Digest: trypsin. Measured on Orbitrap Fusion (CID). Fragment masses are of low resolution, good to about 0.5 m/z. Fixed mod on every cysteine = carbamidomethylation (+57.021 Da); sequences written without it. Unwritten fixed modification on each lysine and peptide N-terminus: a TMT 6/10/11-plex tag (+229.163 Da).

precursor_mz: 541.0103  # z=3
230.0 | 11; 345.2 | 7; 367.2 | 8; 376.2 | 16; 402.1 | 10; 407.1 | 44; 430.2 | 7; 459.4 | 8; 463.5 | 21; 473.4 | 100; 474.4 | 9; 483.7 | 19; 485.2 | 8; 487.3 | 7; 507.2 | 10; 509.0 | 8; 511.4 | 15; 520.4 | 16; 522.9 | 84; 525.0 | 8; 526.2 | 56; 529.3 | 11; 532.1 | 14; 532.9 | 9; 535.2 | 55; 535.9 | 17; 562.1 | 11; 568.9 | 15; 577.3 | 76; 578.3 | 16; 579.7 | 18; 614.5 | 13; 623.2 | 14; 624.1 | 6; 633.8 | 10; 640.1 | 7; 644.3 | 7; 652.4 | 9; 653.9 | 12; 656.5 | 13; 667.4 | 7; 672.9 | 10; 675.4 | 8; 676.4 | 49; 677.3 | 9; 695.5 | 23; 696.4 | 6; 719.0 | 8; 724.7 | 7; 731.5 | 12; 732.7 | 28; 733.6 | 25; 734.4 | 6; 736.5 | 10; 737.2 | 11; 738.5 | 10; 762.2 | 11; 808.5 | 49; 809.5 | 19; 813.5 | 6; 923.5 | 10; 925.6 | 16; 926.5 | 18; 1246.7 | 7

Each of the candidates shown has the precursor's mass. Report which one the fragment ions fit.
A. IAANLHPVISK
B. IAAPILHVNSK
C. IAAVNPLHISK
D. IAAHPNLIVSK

B
b and y ions matched: 11 for A, 17 for B, 9 for C and 11 for D.

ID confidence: 0.99
Assigned peaks:
  376.2 y1
  407.1 y5(2+)
  473.4 b7(2+)
  485.2 b3
  511.4 y7-18(2+)
  520.4 y7(2+)
  522.9 b8(2+)
  535.2 precursor-18(3+)
  568.9 y8(2+)
  577.3 y3
  578.3 y3 isotope
  579.7 b9(2+)
  614.5 b10-18(2+)
  640.1 y10(2+)
  676.4 y4
  677.3 y4 isotope
  695.5 b5
  696.4 b5 isotope
  808.5 b6
  809.5 b6 isotope
  813.5 y5
  926.5 y6